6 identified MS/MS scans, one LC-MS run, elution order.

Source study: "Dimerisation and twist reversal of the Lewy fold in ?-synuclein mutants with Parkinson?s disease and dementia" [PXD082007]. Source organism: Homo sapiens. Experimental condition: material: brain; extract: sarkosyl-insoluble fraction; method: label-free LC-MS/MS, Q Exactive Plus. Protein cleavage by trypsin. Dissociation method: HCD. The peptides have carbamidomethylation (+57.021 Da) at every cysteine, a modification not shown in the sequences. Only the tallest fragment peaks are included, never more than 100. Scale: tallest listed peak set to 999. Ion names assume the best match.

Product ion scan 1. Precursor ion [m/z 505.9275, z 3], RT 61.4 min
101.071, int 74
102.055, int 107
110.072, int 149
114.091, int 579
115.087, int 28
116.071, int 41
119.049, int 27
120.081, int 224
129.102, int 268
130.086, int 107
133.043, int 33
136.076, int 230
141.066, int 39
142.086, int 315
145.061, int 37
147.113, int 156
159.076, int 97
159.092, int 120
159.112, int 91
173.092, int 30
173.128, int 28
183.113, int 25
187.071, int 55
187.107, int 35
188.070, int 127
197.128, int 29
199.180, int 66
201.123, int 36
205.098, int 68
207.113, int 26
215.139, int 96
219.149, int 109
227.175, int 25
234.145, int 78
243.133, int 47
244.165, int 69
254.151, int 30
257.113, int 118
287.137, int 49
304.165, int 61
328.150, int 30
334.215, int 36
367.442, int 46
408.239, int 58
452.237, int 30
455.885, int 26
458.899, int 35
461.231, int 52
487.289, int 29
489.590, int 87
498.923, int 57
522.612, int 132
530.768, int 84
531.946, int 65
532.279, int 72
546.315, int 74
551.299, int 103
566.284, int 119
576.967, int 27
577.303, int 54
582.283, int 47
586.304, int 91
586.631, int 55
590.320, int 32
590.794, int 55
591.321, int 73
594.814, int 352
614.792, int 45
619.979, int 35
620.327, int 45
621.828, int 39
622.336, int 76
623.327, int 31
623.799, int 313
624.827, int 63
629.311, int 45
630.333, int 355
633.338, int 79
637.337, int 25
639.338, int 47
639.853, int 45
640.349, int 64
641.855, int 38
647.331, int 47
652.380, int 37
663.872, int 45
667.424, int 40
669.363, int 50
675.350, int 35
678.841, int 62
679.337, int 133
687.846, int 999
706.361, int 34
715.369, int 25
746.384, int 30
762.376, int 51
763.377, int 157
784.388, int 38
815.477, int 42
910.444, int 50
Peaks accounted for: E immonium 102.055 | a1 114.091 | y1-H2O 129.102 | y1-NH3 130.086 | int AS-H2O 141.066 | b1 142.086 | int SG 145.061 | y1 147.113 | int AS 159.076 | W immonium 159.092 | int DA 187.071 | b2 257.113 | b3 328.150 | y13 3+ 458.899 | y4 546.315 | y10 2+ 551.299 | y11-NH3 2+ 586.304 | y11 2+ 594.814 | y12 2+ 630.333 | y5 675.350 | y13-H2O 2+ 678.841 | y13-NH3 2+ 679.337 | y13 2+ 687.846
Suggested sequence: (+42.01)-VDASGRAAAEGWRK
Estimated confidence: 99%
Alternatives: none found

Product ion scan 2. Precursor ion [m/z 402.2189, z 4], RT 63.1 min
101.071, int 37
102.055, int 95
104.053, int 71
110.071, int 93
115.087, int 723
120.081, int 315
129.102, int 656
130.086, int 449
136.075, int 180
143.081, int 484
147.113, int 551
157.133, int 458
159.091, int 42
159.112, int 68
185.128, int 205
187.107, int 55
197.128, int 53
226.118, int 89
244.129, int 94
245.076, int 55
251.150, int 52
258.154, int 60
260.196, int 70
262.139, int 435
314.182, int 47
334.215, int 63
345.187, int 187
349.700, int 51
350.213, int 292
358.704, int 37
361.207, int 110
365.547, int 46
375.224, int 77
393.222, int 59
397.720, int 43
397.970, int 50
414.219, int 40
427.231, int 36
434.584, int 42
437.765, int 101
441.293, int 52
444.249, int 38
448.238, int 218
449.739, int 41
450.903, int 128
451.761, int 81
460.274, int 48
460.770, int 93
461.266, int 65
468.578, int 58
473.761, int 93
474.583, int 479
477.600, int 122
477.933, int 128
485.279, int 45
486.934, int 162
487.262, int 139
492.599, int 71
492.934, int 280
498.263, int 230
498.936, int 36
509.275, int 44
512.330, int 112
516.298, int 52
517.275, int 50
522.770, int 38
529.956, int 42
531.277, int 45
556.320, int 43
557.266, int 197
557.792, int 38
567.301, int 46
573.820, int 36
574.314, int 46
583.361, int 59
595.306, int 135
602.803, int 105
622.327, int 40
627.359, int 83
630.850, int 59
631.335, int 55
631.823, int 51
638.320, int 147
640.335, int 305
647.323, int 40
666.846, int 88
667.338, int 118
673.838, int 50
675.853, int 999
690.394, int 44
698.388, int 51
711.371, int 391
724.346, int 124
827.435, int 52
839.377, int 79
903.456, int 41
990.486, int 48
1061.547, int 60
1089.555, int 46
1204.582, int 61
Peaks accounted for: E immonium 102.055 | int AA-CO 115.087 | F immonium 120.081 | y1-H2O 129.102 | y1-NH3 130.086 | int AA 143.081 | y1 147.113 | a2 157.133 | int SV-CO 159.112 | b2 185.128 | int SV 187.107 | y2-H2O 244.129 | int DE 245.076 | y2 262.139 | y3 361.207 | precursor-H2O 4+ 397.720 | precursor-H2O 4+ isotope 397.970 | int GRVK 441.293 | y4 448.238 | y12 3+ 450.903 | y13 3+ 474.583 | y14 3+ 498.263 | y5 595.306 | y11-H2O 2+ 631.335 | y11-NH3 2+ 631.823 | y11 2+ 640.335 | y12-H2O 2+ 666.846 | y12-NH3 2+ 667.338 | y12 2+ 675.853 | y13 2+ 711.371 | y6 724.346 | y7 839.377
Suggested sequence: LAAAGRVKDEFSVDK
Estimated confidence: 99%
Alternatives: none found

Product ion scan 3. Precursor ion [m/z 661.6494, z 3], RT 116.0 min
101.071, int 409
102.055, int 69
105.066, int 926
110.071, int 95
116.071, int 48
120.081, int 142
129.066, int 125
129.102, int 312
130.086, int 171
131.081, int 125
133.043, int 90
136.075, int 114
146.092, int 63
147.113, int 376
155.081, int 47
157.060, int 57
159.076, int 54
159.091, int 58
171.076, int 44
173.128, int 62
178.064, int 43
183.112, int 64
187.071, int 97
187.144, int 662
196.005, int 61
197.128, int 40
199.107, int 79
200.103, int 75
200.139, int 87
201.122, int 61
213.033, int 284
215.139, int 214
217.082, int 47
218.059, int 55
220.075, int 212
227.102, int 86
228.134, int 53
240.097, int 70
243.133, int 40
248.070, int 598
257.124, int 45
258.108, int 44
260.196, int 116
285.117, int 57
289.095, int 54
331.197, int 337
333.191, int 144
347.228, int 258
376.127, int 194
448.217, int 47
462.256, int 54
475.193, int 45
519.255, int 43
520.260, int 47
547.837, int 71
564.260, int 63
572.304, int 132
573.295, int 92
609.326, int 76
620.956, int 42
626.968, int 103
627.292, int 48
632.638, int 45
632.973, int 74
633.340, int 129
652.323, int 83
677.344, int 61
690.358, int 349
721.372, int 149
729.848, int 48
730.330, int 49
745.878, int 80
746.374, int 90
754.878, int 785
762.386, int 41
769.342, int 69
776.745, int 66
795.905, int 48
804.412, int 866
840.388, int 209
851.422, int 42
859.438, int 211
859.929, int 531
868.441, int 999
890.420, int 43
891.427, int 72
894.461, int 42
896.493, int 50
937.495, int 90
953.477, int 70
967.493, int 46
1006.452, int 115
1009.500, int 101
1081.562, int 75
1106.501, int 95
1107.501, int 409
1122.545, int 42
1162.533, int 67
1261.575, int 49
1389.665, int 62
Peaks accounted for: Q immonium 101.071 | E immonium 102.055 | F immonium 120.081 | y1-H2O 129.102 | y1-NH3 130.086 | C(cam) immonium 133.043 | y1 147.113 | int SL-CO 173.128 | int SL-H2O 183.112 | int QV-CO 200.139 | int SL 201.122 | a2 220.075 | int QV 228.134 | b2 248.070 | y2 260.196 | int CQ 289.095 | y3 347.228 | b3 376.127 | y4 462.256 | b4 475.193 | y5 609.326 | y16 3+ 632.638 | y16 3+ isotope 632.973 | y11 2+ 633.340 | y12 2+ 690.358 | y13-H2O 2+ 745.878 | y13-H2O 2+ isotope 746.374 | y13 2+ 754.878 | y14-NH3 2+ 795.905 | y14 2+ 804.412 | y7 840.388 | y15-H2O 2+ 859.438 | y15-NH3 2+ 859.929 | y15 2+ 868.441 | y8 953.477
Suggested sequence: SCQVENGRVIACFDSLK
Estimated confidence: 99%
Alternatives: none found

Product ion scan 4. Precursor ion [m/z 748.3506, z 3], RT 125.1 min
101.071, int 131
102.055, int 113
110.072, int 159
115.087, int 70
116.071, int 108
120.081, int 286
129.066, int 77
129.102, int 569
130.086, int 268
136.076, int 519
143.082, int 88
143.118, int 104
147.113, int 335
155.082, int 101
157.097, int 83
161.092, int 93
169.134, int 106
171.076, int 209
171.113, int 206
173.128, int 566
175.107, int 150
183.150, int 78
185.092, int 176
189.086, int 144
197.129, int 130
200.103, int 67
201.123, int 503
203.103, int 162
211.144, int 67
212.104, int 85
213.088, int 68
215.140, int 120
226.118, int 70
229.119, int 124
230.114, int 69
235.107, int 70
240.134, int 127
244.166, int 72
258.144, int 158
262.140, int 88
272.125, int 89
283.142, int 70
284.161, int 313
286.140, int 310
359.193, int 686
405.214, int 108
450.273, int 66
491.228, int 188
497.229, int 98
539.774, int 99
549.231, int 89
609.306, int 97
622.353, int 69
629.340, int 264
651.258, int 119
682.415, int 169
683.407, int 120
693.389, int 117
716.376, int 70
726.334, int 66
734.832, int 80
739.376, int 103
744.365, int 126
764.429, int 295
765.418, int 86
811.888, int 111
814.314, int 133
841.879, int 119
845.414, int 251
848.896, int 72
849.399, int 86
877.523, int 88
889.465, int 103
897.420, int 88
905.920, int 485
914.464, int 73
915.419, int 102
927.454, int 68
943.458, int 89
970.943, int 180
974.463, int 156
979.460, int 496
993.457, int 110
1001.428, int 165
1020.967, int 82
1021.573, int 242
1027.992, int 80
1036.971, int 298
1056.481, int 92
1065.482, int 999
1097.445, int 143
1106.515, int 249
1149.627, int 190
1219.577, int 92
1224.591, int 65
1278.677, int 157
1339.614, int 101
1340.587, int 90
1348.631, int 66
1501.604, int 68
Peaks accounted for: E immonium 102.055 | F immonium 120.081 | y1-H2O 129.102 | y1-NH3 130.086 | Y immonium 136.076 | a2 143.118 | y1 147.113 | b2 171.113 | a3 258.144 | b3 286.140 | b9 2+ 497.229 | y4 629.340 | y5 744.365 | y12 2+ 811.888 | y6 845.414 | y14-NH3 2+ 897.420 | y14 2+ 905.920 | y15-NH3 2+ 970.943 | y7 974.463 | y15 2+ 979.460 | b9 993.457 | y16 2+ 1036.971 | y17-H2O 2+ 1056.481 | y17 2+ 1065.482 | b10 1106.515
Suggested sequence: IGDFGMTRDIYETDYYRK
Estimated confidence: 99%
Alternatives: none found

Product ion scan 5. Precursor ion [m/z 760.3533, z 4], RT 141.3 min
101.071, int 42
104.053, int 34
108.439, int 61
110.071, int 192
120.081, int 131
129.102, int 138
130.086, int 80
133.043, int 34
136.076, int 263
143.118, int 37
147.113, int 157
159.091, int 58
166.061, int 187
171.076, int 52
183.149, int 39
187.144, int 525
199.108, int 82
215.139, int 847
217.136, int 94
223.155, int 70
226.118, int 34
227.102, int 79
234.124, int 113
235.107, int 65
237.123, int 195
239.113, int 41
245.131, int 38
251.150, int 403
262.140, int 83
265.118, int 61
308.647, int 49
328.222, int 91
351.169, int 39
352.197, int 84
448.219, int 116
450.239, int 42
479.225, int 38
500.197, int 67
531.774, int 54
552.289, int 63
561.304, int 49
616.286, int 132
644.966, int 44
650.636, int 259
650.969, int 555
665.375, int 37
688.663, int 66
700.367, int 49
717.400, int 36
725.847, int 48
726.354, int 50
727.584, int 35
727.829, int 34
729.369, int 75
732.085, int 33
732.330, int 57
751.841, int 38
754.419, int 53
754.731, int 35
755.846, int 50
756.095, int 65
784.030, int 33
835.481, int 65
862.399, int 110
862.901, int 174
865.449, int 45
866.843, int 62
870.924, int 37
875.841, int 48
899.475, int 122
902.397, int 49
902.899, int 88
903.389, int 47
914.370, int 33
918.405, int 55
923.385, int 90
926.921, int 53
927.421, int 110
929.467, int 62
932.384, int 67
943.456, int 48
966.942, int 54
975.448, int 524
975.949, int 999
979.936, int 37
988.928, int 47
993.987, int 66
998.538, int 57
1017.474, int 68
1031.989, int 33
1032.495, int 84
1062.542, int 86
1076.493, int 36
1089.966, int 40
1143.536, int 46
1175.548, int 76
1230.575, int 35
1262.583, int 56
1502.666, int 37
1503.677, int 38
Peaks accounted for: Q immonium 101.071 | M immonium 104.053 | H immonium 110.071 | F immonium 120.081 | y1-H2O 129.102 | y1-NH3 130.086 | C(cam) immonium 133.043 | Y immonium 136.076 | y1 147.113 | a2 223.155 | b2 251.150 | y5 2+ 308.647 | y3 351.169 | b3 352.197 | y8 2+ 450.239 | y4 479.225 | y9 2+ 531.774 | y5-CH4SO 552.289 | y5 616.286 | y6-CH4SO 665.375 | y6 729.369 | y25 4+ 732.085 | y25 4+ isotope 732.330 | precursor-H2O 4+ 755.846 | precursor-NH3 4+ 756.095 | y20 3+ 784.030 | y8-CH4SO 835.481 | b15-H2O 2+ 866.843 | b15 2+ 875.841 | y8 899.475 | b16-H2O 2+ 923.385 | b16 2+ 932.384 | b17-H2O 2+ 979.936 | b17 2+ 988.928 | y9-CH4SO 998.538 | y9 1062.542 | y18 2+ 1076.493 | b19-H2O 2+ 1089.966 | y20-CH4SO 2+ 1143.536 | y20 2+ 1175.548 | y22-CH4SO 2+ 1230.575 | y22 2+ 1262.583
Suggested sequence: IHTYSSPTFCDHCGSLLYGLIHQGM(+15.99)K
Estimated confidence: 99%
Alternatives: none found

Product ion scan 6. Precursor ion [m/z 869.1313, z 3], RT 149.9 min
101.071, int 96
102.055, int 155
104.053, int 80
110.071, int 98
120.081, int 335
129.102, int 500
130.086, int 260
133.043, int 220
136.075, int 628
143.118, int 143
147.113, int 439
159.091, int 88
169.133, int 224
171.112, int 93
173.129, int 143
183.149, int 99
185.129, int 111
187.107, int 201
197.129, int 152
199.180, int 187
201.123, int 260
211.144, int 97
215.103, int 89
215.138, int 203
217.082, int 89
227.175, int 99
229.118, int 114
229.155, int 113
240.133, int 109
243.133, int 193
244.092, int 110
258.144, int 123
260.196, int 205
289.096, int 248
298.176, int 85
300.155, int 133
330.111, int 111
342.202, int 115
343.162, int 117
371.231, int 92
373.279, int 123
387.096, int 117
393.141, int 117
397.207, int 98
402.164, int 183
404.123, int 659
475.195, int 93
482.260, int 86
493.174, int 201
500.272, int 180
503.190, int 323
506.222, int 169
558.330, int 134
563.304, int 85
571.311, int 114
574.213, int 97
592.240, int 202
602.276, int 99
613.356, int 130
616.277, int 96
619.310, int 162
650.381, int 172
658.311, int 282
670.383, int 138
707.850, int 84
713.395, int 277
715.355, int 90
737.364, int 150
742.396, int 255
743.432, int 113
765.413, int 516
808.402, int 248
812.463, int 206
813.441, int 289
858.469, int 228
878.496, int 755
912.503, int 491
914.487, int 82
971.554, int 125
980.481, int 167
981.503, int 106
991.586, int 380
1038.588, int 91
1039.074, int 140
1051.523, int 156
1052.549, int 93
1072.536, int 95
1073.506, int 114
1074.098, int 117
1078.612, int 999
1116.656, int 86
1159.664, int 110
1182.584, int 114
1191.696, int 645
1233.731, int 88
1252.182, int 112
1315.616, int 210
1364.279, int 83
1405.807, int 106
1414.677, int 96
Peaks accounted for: Q immonium 101.071 | E immonium 102.055 | y1-H2O 129.102 | y1-NH3 130.086 | C(cam) immonium 133.043 | Y immonium 136.075 | int AV-CO 143.118 | y1 147.113 | int AV 171.112 | int LS-CO 173.129 | int DV-CO 187.107 | int LL-CO 199.180 | int LS 201.123 | int DV 215.103 | a2 215.138 | int LL 227.175 | int LD 229.118 | int EK-H2O 240.133 | b2 243.133 | int QD 244.092 | int EK 258.144 | y2 260.196 | int CQ 289.096 | b5-H2O 2+ 298.176 | int EAV 300.155 | int LLD 342.202 | int QDV 343.162 | b3 371.231 | y3 373.279 | int DNY 393.141 | int CQD 404.123 | b4-H2O 482.260 | b4 500.272 | int VCQD 503.190 | int LDNY 506.222 | b5 613.356 | y5 650.381 | b11 2+ 658.311 | b12 2+ 707.850 | b6 742.396 | y6 765.413 | b7 813.441 | y7 878.496 | b8 912.503 | y8 991.586 | b9 1072.536 | y9 1078.612 | b10-H2O 1182.584 | y10 1191.696 | b11 1315.616 | y12 1405.807 | b12 1414.677
Suggested sequence: IEKELEAVCQDVLSLLDNYLIK
Estimated confidence: 99%
Alternatives: none found